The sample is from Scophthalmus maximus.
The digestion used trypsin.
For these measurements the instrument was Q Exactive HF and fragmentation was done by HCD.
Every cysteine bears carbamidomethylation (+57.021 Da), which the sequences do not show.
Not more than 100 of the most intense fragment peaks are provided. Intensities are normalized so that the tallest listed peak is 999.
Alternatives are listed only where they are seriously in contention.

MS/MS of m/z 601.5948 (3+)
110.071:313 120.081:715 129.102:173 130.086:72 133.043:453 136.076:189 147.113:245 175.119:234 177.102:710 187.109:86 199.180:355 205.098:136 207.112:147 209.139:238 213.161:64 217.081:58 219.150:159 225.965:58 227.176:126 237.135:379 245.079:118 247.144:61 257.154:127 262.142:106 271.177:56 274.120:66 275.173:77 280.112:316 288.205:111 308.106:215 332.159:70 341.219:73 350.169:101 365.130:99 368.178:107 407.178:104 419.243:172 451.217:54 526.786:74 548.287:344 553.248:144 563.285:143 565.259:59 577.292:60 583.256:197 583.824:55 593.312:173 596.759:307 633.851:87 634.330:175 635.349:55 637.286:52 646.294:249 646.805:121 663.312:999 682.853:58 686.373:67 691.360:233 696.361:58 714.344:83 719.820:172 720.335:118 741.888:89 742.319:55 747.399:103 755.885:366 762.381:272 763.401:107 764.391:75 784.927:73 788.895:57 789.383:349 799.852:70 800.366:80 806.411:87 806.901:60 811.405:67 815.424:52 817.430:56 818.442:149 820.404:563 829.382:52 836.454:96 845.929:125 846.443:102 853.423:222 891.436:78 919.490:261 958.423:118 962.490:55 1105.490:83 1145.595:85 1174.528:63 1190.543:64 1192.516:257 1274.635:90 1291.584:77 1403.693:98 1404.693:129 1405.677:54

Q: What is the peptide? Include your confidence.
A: GFCFVSFEDHDTVDK, 99%

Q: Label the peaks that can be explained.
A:
120.081  F immonium
177.102  a2
133.043  C(cam) immonium
110.071  H immonium
596.759  y10++
1192.516  y10
646.294  y11++
147.113  y1
129.102  y1-H2O
719.820  y12++
553.248  y9++
205.098  b2
958.423  y8
262.142  y2
407.178  internal CFV
365.130  b3
1105.490  y9
714.344  y6
1291.584  y11
130.086  y1-NH3
799.852  y13++
1174.528  y10-H2O
577.292  y5
829.382  y7
637.286  y11-H2O++

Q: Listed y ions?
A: y1, y2, y5, y6, y7, y8, y9, y10, y11, y12 and y13.